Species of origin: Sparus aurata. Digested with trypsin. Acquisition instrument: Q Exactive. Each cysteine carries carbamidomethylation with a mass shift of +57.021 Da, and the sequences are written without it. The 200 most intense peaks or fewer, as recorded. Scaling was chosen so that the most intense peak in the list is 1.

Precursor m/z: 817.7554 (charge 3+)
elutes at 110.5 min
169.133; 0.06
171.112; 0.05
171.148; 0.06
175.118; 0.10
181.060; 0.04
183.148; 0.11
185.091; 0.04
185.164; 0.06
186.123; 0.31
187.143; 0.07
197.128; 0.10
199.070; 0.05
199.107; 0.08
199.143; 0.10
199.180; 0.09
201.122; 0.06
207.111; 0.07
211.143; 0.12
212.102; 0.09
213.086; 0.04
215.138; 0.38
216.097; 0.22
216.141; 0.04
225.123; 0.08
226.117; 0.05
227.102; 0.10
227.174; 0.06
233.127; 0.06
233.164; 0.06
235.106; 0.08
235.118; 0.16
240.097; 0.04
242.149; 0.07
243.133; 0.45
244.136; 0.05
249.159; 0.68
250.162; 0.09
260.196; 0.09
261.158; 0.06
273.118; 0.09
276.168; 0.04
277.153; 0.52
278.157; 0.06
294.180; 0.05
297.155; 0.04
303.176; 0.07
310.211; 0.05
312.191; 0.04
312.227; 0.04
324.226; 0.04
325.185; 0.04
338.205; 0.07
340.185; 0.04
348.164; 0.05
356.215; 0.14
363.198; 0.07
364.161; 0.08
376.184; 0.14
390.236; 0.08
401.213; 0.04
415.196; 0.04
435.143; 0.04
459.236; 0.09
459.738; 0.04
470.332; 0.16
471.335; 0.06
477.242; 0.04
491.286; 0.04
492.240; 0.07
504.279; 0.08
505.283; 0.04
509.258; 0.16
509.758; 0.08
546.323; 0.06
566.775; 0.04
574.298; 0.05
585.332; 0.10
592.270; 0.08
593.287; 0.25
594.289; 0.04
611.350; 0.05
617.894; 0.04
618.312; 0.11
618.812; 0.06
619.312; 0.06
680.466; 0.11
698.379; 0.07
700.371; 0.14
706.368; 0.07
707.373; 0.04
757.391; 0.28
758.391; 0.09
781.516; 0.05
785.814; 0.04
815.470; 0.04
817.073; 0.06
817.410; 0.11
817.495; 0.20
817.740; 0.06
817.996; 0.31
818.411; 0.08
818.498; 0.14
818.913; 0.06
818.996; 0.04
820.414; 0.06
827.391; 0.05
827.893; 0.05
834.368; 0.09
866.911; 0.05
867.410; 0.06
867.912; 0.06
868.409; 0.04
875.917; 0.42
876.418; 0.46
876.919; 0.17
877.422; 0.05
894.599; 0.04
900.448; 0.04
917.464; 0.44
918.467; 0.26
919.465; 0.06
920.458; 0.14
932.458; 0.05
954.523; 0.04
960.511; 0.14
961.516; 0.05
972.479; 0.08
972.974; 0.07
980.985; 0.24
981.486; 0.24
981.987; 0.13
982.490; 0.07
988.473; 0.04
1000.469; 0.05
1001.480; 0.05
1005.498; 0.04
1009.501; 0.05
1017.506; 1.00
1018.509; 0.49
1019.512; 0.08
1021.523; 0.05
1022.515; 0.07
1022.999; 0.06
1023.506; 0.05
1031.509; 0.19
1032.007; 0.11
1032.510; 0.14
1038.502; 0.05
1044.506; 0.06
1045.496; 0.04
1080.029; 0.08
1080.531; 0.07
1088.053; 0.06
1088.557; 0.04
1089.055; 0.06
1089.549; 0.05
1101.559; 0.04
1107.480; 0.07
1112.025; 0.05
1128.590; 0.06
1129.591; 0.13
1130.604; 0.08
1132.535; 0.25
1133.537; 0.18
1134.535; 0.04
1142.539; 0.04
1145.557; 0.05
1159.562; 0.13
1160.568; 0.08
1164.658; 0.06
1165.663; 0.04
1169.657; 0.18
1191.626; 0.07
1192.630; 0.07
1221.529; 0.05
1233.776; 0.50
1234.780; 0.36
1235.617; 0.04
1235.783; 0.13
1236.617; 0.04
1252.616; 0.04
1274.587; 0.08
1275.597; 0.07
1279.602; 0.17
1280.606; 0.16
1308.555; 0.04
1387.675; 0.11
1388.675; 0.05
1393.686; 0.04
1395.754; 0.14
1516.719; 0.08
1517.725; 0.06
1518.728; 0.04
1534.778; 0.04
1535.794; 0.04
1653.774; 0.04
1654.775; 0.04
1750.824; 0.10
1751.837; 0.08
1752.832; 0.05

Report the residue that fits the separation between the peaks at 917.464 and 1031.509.
Measured gap 114.045 versus residue mass 114.043: a match to asparagine (N).

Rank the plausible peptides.
YLLTPLPHELDQNPNITESTR (prob. 99%)

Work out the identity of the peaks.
[(175.12, "y1 +R"), (276.17, "y2 +T"), (363.20, "y3 +S"), (492.24, "y4 +E"), (593.29, "y5 +T"), (706.37, "y6 +I"), (820.41, "y7 +N"), (917.46, "y8 +P"), (459.24, "y8^2+"), (1031.51, "y9 +N"), (1159.56, "y10 +Q"), (1274.59, "y11 +D"), (1387.68, "y12 +L"), (1516.72, "y13 +E"), (1653.77, "y14 +H"), (827.39, "y14^2+"), (1750.82, "y15 +P"), (875.92, "y15^2+"), (932.46, "y16^2+ +L"), (980.99, "y17^2+ +P"), (1088.05, "y19^2+ +LT"), (277.15, "b2 +YL"), (390.24, "b3 +L"), (491.29, "b4 +T"), (1534.78, "b13"), (1142.54, "y10-17"), (866.91, "y15-18^2+"), (867.41, "y15-17^2+"), (972.48, "y17-17^2+"), (1023.00, "y18-17^2+"), (1080.03, "b19-17^2+"), (249.16, "a2"), (294.18, "internal-LTP-18"), (312.19, "internal-LTP"), (325.19, "internal-PNI"), (364.16, "internal-PHE"), (477.24, "internal-LPHE"), (574.30, "internal-PLPHE"), (592.27, "internal-PHELD"), (250.16, "a2 M+1"), (278.16, "b2 M+1"), (459.74, "y8^2+ M+1"), (594.29, "y5 M+1"), (707.37, "y6 M+1"), (827.89, "y14^2+ M+1"), (867.91, "y15-17^2+ M+1"), (868.41, "y15-17^2+ M+2"), (876.42, "y15^2+ M+1"), (876.92, "y15^2+ M+2"), (877.42, "y15^2+ M+3"), (918.47, "y8 M+1"), (919.47, "y8 M+2"), (972.97, "y17-17^2+ M+1"), (981.49, "y17^2+ M+1"), (981.99, "y17^2+ M+2"), (982.49, "y17^2+ M+3"), (1023.51, "y18-17^2+ M+1"), (1032.51, "y9 M+1"), (1080.53, "b19-17^2+ M+1"), (1088.56, "y19^2+ M+1"), (1089.06, "y19^2+ M+2"), (1089.55, "y19^2+ M+3"), (1160.57, "y10 M+1"), (1275.60, "y11 M+1"), (1388.68, "y12 M+1"), (1517.73, "y13 M+1"), (1518.73, "y13 M+2"), (1535.79, "b13 M+1"), (1654.78, "y14 M+1"), (1751.84, "y15 M+1"), (1752.83, "y15 M+2")]

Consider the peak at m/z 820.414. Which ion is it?
The signal at m/z 820.414 is annotated y7: the last 7 residues (NITESTR), charge 1+.